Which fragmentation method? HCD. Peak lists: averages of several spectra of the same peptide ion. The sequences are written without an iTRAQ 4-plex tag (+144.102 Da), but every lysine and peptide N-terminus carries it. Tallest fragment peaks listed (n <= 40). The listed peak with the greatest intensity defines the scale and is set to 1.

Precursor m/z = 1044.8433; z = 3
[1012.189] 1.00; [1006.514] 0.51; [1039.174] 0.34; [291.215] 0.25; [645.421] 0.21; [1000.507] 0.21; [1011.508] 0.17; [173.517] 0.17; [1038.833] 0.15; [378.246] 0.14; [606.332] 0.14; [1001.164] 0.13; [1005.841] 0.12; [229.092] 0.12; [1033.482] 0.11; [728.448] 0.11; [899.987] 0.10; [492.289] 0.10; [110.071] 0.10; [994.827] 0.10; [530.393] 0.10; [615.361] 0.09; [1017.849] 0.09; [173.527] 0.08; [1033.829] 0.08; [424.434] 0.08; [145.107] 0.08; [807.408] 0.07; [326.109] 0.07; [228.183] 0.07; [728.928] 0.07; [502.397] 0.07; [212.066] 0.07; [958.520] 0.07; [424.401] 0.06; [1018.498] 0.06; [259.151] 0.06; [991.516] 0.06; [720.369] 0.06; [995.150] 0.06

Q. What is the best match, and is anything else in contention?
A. KIDT(+79.97)NDKINNNNSNNNSNNNSK - secure

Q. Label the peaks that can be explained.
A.
- y1, 291.215
- y2, 378.246
- y3, 492.289
- y4, 606.332
- y5, 720.369
- y6, 807.408
- b2, 530.393
- b3, 645.421
- b4-H3PO4, 728.448
- b7-H3PO4++, 615.361
- b9-H3PO4++, 728.928
- b12-H3PO4++, 899.987
- a2, 502.397
- precursor-H3PO4+++, 1012.189
- precursor-H2O+++, 1038.833
- precursor-NH3+++, 1039.174
- int NN, 229.092
- whole tag, 145.107

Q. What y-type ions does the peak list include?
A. y1, y2, y3, y4, y5 and y6.

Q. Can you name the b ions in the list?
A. b2 and b3.

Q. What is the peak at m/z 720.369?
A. The ion observed at m/z 720.369 is y5. It represents the last 5 residues (NNNSK), charge 1+.